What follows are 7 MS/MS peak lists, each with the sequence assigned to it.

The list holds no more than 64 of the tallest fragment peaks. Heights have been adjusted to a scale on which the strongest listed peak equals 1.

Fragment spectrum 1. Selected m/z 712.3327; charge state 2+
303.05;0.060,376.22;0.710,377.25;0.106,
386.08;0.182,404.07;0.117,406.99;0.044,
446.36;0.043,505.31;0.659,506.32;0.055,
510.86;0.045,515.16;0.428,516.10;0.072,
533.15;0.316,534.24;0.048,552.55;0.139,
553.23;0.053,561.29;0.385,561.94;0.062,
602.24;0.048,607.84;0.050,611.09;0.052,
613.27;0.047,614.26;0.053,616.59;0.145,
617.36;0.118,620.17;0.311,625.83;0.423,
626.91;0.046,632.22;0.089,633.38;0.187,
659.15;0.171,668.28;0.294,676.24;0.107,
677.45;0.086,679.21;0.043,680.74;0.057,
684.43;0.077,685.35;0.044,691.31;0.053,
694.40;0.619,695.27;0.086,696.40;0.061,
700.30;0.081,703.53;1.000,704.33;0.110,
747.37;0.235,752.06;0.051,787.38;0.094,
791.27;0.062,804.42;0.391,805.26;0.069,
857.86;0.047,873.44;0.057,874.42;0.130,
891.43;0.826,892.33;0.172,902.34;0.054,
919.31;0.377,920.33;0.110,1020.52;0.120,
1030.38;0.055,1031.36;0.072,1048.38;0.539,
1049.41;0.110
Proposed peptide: [+42.0106]-METESGNQEK[+229.1629], 99%
What each peak is:
303.05;0.060 "b2",376.22;0.710 "y1",377.25;0.106 "y1+i",
386.08;0.182 "b3-H2O",404.07;0.117 "b3",406.99;0.044 "?",
446.36;0.043 "y6(2+)",505.31;0.659 "y2",506.32;0.055 "y2+i",
510.86;0.045 "y7(2+)",515.16;0.428 "b4-H2O",516.10;0.072 "?",
533.15;0.316 "b4",534.24;0.048 "b4+i",552.55;0.139 "?",
553.23;0.053 "?",561.29;0.385 "y8(2+)",561.94;0.062 "?",
602.24;0.048 "b5-H2O",607.84;0.050 "?",611.09;0.052 "?",
613.27;0.047 "?",614.26;0.053 "?",616.59;0.145 "?",
617.36;0.118 "?",620.17;0.311 "b5",625.83;0.423 "y9(2+)",
626.91;0.046 "?",632.22;0.089 "?",633.38;0.187 "y3",
659.15;0.171 "b6-H2O",668.28;0.294 "?",676.24;0.107 "?",
677.45;0.086 "?",679.21;0.043 "?",680.74;0.057 "?",
684.43;0.077 "?",685.35;0.044 "?",691.31;0.053 "?",
694.40;0.619 "?",695.27;0.086 "?",696.40;0.061 "?",
700.30;0.081 "?",703.53;1.000 "parent-H2O(2+)",704.33;0.110 "?",
747.37;0.235 "y4",752.06;0.051 "?",787.38;0.094 "y5-NH3",
791.27;0.062 "b7",804.42;0.391 "y5",805.26;0.069 "y5+i",
857.86;0.047 "?",873.44;0.057 "y6-H2O",874.42;0.130 "y6-NH3",
891.43;0.826 "y6",892.33;0.172 "y6+i",902.34;0.054 "b8-NH3",
919.31;0.377 "b8",920.33;0.110 "b8+i",1020.52;0.120 "y7",
1030.38;0.055 "b9-H2O",1031.36;0.072 "b9-NH3",1048.38;0.539 "b9",
1049.41;0.110 "b9+i"

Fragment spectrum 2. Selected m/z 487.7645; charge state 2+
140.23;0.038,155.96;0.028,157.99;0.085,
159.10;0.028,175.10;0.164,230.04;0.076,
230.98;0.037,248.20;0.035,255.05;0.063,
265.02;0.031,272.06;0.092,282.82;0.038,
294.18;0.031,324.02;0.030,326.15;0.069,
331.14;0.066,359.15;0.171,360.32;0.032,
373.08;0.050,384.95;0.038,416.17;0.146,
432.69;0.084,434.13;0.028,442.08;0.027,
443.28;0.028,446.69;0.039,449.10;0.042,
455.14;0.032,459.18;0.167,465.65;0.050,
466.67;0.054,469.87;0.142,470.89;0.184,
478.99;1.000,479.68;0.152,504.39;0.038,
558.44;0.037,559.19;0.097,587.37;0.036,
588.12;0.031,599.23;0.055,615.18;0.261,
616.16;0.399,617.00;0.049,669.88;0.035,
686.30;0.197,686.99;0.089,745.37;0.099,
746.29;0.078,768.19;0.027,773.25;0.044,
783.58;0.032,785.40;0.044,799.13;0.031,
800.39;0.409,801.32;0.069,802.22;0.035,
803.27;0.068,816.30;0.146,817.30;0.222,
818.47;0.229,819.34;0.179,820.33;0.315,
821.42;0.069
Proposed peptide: [+229.1629]-EGAQANR, 90%
What each peak is:
140.23;0.038 "?",155.96;0.028 "?",157.99;0.085 "y1-NH3",
159.10;0.028 "?",175.10;0.164 "y1",230.04;0.076 "?",
230.98;0.037 "?",248.20;0.035 "?",255.05;0.063 "?",
265.02;0.031 "?",272.06;0.092 "y2-NH3",282.82;0.038 "?",
294.18;0.031 "?",324.02;0.030 "?",326.15;0.069 "?",
331.14;0.066 "a1",359.15;0.171 "b1",360.32;0.032 "b1+i",
373.08;0.050 "?",384.95;0.038 "?",416.17;0.146 "b2",
432.69;0.084 "?",434.13;0.028 "?",442.08;0.027 "?",
443.28;0.028 "?",446.69;0.039 "?",449.10;0.042 "?",
455.14;0.032 "?",459.18;0.167 "a3",465.65;0.050 "?",
466.67;0.054 "?",469.87;0.142 "?",470.89;0.184 "?",
478.99;1.000 "parent-H2O(2+)",479.68;0.152 "parent-NH3(2+)",504.39;0.038 "?",
558.44;0.037 "?",559.19;0.097 "y5",587.37;0.036 "?",
588.12;0.031 "?",599.23;0.055 "y6-NH3",615.18;0.261 "b4",
616.16;0.399 "y6",617.00;0.049 "y6+i",669.88;0.035 "?",
686.30;0.197 "b5",686.99;0.089 "?",745.37;0.099 "?",
746.29;0.078 "?",768.19;0.027 "?",773.25;0.044 "?",
783.58;0.032 "?",785.40;0.044 "?",799.13;0.031 "?",
800.39;0.409 "b6",801.32;0.069 "b6+i",802.22;0.035 "?",
803.27;0.068 "?",816.30;0.146 "?",817.30;0.222 "?",
818.47;0.229 "?",819.34;0.179 "?",820.33;0.315 "?",
821.42;0.069 "?"

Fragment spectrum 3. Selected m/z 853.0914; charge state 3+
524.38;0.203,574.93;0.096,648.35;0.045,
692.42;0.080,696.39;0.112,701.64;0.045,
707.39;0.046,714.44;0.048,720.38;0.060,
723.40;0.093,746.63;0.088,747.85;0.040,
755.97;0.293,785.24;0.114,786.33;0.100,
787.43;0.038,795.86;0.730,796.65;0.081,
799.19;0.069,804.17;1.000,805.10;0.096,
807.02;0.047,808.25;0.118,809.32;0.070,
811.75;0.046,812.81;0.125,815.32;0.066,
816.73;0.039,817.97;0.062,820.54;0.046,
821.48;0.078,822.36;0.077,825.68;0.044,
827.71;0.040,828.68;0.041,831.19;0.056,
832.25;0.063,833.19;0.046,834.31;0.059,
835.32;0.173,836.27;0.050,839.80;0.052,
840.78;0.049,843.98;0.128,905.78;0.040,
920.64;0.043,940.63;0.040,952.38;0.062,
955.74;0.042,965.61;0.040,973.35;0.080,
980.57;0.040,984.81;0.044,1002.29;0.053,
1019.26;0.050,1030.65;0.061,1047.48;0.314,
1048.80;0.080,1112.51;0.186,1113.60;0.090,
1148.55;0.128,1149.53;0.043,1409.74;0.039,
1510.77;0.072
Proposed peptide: [+229.1629]-TTFGATSGC[+57.0215]PSLTPGSC[+57.0215]SLGTLR, 90%
What each peak is:
524.38;0.203 "y10(2+)",574.93;0.096 "y11(2+)",648.35;0.045 "?",
692.42;0.080 "?",696.39;0.112 "b12-H2O(2+)",701.64;0.045 "?",
707.39;0.046 "b5",714.44;0.048 "?",720.38;0.060 "?",
723.40;0.093 "y14(2+)",746.63;0.088 "?",747.85;0.040 "?",
755.97;0.293 "b13(2+)",785.24;0.114 "?",786.33;0.100 "?",
787.43;0.038 "?",795.86;0.730 "b14-H2O(2+)",796.65;0.081 "?",
799.19;0.069 "?",804.17;1.000 "b14(2+)",805.10;0.096 "?",
807.02;0.047 "?",808.25;0.118 "b6",809.32;0.070 "b6+i",
811.75;0.046 "?",812.81;0.125 "?",815.32;0.066 "?",
816.73;0.039 "?",817.97;0.062 "?",820.54;0.046 "?",
821.48;0.078 "?",822.36;0.077 "?",825.68;0.044 "?",
827.71;0.040 "?",828.68;0.041 "?",831.19;0.056 "?",
832.25;0.063 "?",833.19;0.046 "?",834.31;0.059 "?",
835.32;0.173 "?",836.27;0.050 "?",839.80;0.052 "?",
840.78;0.049 "?",843.98;0.128 "?",905.78;0.040 "?",
920.64;0.043 "?",940.63;0.040 "?",952.38;0.062 "?",
955.74;0.042 "?",965.61;0.040 "?",973.35;0.080 "?",
980.57;0.040 "?",984.81;0.044 "?",1002.29;0.053 "?",
1019.26;0.050 "?",1030.65;0.061 "?",1047.48;0.314 "y10",
1048.80;0.080 "?",1112.51;0.186 "b9",1113.60;0.090 "b9+i",
1148.55;0.128 "y11",1149.53;0.043 "y11+i",1409.74;0.039 "b12",
1510.77;0.072 "b13"

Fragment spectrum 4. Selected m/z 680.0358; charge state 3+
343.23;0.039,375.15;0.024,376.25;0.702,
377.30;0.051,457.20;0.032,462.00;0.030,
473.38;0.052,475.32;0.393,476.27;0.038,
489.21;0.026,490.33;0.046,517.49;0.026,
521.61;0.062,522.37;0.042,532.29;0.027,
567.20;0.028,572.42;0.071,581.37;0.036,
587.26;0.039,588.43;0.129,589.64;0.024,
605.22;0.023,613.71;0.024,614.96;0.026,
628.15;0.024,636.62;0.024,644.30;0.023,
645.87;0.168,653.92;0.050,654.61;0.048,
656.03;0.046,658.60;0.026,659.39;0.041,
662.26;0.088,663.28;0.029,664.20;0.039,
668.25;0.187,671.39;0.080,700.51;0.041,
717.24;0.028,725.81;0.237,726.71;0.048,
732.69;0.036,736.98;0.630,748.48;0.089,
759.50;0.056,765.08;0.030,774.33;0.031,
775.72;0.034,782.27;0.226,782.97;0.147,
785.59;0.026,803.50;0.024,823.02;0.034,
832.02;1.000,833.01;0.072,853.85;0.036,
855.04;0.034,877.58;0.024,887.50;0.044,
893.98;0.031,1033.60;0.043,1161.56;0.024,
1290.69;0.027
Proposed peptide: [+229.1629]-LPFTDTEQEC[+57.0215]LVK[+229.1629], 99%
What each peak is:
343.23;0.039 "b1",375.15;0.024 "?",376.25;0.702 "y1",
377.30;0.051 "y1+i",457.20;0.032 "?",462.00;0.030 "?",
473.38;0.052 "?",475.32;0.393 "y2",476.27;0.038 "y2+i",
489.21;0.026 "?",490.33;0.046 "?",517.49;0.026 "?",
521.61;0.062 "?",522.37;0.042 "?",532.29;0.027 "?",
567.20;0.028 "?",572.42;0.071 "?",581.37;0.036 "?",
587.26;0.039 "b3",588.43;0.129 "y3",589.64;0.024 "?",
605.22;0.023 "?",613.71;0.024 "?",614.96;0.026 "?",
628.15;0.024 "?",636.62;0.024 "?",644.30;0.023 "?",
645.87;0.168 "b9(2+)",653.92;0.050 "?",654.61;0.048 "?",
656.03;0.046 "?",658.60;0.026 "?",659.39;0.041 "?",
662.26;0.088 "?",663.28;0.029 "?",664.20;0.039 "?",
668.25;0.187 "?",671.39;0.080 "?",700.51;0.041 "?",
717.24;0.028 "?",725.81;0.237 "b10(2+)",726.71;0.048 "?",
732.69;0.036 "?",736.98;0.630 "?",748.48;0.089 "y4",
759.50;0.056 "?",765.08;0.030 "?",774.33;0.031 "?",
775.72;0.034 "?",782.27;0.226 "b11(2+)",782.97;0.147 "?",
785.59;0.026 "?",803.50;0.024 "b5",823.02;0.034 "?",
832.02;1.000 "b12(2+)",833.01;0.072 "?",853.85;0.036 "?",
855.04;0.034 "?",877.58;0.024 "y5",887.50;0.044 "?",
893.98;0.031 "?",1033.60;0.043 "b7",1161.56;0.024 "b8",
1290.69;0.027 "b9"

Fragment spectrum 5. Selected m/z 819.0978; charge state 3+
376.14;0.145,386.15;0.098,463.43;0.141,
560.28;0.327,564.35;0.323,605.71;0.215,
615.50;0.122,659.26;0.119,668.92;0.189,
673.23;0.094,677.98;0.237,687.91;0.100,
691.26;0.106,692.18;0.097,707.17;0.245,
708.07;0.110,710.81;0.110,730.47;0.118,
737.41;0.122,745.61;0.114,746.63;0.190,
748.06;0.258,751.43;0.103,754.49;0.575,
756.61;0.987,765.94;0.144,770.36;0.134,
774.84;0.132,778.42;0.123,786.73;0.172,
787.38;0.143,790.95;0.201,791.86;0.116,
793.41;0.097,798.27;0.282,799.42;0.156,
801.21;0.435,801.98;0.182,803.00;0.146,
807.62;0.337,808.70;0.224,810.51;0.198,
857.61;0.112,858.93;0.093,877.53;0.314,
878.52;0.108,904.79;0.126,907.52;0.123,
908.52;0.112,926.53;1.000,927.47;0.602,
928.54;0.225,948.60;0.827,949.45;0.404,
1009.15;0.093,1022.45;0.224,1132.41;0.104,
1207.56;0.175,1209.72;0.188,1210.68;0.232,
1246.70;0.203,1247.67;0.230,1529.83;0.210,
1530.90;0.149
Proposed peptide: [+229.1629]-FSGVAGEAPSNPSVPVAVSSGPGR, 90%
What each peak is:
376.14;0.145 "?",386.15;0.098 "y4",463.43;0.141 "?",
560.28;0.327 "y6",564.35;0.323 "?",605.71;0.215 "y13(2+)",
615.50;0.122 "?",659.26;0.119 "y7",668.92;0.189 "?",
673.23;0.094 "?",677.98;0.237 "?",687.91;0.100 "?",
691.26;0.106 "?",692.18;0.097 "?",707.17;0.245 "?",
708.07;0.110 "?",710.81;0.110 "?",730.47;0.118 "y8",
737.41;0.122 "?",745.61;0.114 "y16-H2O(2+)",746.63;0.190 "?",
748.06;0.258 "?",751.43;0.103 "?",754.49;0.575 "y16(2+)",
756.61;0.987 "b14-H2O(2+)",765.94;0.144 "?",770.36;0.134 "?",
774.84;0.132 "?",778.42;0.123 "?",786.73;0.172 "?",
787.38;0.143 "?",790.95;0.201 "?",791.86;0.116 "?",
793.41;0.097 "?",798.27;0.282 "?",799.42;0.156 "?",
801.21;0.435 "?",801.98;0.182 "?",803.00;0.146 "?",
807.62;0.337 "?",808.70;0.224 "?",810.51;0.198 "?",
857.61;0.112 "?",858.93;0.093 "?",877.53;0.314 "b7",
878.52;0.108 "b7+i",904.79;0.126 "?",907.52;0.123 "?",
908.52;0.112 "?",926.53;1.000 "y10",927.47;0.602 "y10+i",
928.54;0.225 "?",948.60;0.827 "b18(2+) or b8",949.45;0.404 "?",
1009.15;0.093 "?",1022.45;0.224 "?",1132.41;0.104 "?",
1207.56;0.175 "?",1209.72;0.188 "y13",1210.68;0.232 "?",
1246.70;0.203 "b11",1247.67;0.230 "?",1529.83;0.210 "b14",
1530.90;0.149 "b14+i"

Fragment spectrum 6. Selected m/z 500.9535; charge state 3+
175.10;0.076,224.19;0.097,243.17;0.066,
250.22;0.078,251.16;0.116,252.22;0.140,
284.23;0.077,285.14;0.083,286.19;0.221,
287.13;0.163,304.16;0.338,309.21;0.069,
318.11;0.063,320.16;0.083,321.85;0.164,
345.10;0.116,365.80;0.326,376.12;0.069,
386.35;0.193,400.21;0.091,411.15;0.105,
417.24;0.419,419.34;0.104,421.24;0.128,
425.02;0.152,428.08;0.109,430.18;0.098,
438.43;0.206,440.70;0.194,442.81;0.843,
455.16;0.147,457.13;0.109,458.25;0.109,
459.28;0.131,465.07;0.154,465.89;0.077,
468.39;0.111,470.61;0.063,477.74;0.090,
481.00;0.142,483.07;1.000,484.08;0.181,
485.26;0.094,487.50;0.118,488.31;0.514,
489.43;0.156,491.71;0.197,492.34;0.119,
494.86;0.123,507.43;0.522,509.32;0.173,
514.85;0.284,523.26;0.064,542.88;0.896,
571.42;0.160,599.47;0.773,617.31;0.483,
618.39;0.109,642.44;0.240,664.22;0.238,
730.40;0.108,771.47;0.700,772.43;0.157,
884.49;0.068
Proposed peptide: [+229.1629]-EVLAELEALER, 99%
What each peak is:
175.10;0.076 "y1",224.19;0.097 "?",243.17;0.066 "?",
250.22;0.078 "?",251.16;0.116 "?",252.22;0.140 "?",
284.23;0.077 "?",285.14;0.083 "?",286.19;0.221 "y2-H2O or b3(2+)",
287.13;0.163 "?",304.16;0.338 "y2",309.21;0.069 "y5(2+)",
318.11;0.063 "?",320.16;0.083 "?",321.85;0.164 "?",
345.10;0.116 "?",365.80;0.326 "y6(2+)",376.12;0.069 "?",
386.35;0.193 "b5(2+)",400.21;0.091 "y3-NH3",411.15;0.105 "?",
417.24;0.419 "y3",419.34;0.104 "?",421.24;0.128 "?",
425.02;0.152 "?",428.08;0.109 "?",430.18;0.098 "?",
438.43;0.206 "?",440.70;0.194 "?",442.81;0.843 "b6(2+)",
455.16;0.147 "?",457.13;0.109 "?",458.25;0.109 "?",
459.28;0.131 "?",465.07;0.154 "?",465.89;0.077 "?",
468.39;0.111 "?",470.61;0.063 "?",477.74;0.090 "?",
481.00;0.142 "?",483.07;1.000 "?",484.08;0.181 "?",
485.26;0.094 "?",487.50;0.118 "?",488.31;0.514 "y4",
489.43;0.156 "y4+i",491.71;0.197 "?",492.34;0.119 "?",
494.86;0.123 "?",507.43;0.522 "b7(2+)",509.32;0.173 "?",
514.85;0.284 "?",523.26;0.064 "?",542.88;0.896 "b8(2+)",
571.42;0.160 "b3",599.47;0.773 "b9(2+)",617.31;0.483 "y5",
618.39;0.109 "y5+i",642.44;0.240 "b4",664.22;0.238 "?",
730.40;0.108 "y6",771.47;0.700 "b5",772.43;0.157 "b5+i",
884.49;0.068 "b6"

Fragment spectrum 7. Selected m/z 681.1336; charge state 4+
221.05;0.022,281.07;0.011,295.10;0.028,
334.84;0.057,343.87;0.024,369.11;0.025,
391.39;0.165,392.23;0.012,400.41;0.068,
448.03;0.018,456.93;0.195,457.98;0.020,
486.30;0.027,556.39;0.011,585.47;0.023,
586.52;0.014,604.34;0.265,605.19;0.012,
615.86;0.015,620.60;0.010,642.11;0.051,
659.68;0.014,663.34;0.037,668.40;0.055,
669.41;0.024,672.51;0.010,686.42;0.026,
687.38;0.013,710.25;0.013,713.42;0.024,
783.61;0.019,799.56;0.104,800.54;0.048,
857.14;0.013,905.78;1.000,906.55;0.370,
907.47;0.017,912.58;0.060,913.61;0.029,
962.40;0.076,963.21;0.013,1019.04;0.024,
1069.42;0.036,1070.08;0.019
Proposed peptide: [+229.1629]-GQAVTLLPFFTSLTGGSLEELRR, 90%
What each peak is:
221.05;0.022 "?",281.07;0.011 "?",295.10;0.028 "?",
334.84;0.057 "?",343.87;0.024 "?",369.11;0.025 "?",
391.39;0.165 "b6-H2O(2+)",392.23;0.012 "?",400.41;0.068 "?",
448.03;0.018 "?",456.93;0.195 "b7(2+)",457.98;0.020 "?",
486.30;0.027 "b3",556.39;0.011 "?",585.47;0.023 "b4",
586.52;0.014 "?",604.34;0.265 "y16(3+)",605.19;0.012 "?",
615.86;0.015 "?",620.60;0.010 "?",642.11;0.051 "?",
659.68;0.014 "?",663.34;0.037 "?",668.40;0.055 "b5-H2O",
669.41;0.024 "?",672.51;0.010 "?",686.42;0.026 "b5",
687.38;0.013 "b5+i",710.25;0.013 "?",713.42;0.024 "?",
783.61;0.019 "?",799.56;0.104 "b6",800.54;0.048 "b6+i",
857.14;0.013 "?",905.78;1.000 "y16(2+)",906.55;0.370 "?",
907.47;0.017 "?",912.58;0.060 "b7",913.61;0.029 "b7+i",
962.40;0.076 "?",963.21;0.013 "?",1019.04;0.024 "y18(2+)",
1069.42;0.036 "?",1070.08;0.019 "?"

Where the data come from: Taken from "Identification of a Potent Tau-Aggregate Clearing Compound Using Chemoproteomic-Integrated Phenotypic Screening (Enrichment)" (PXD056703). The biological material was derived from Homo sapiens. Sample details: strain: SH-SY5Y; material: cell lysate; extract: streptavidin enrichment of probe-labelled proteins. The digest was prepared with trypsin. Precursors were fragmented using CID; instrument: Orbitrap Fusion Lumos. Fragment m/z values are accurate only to about 0.5.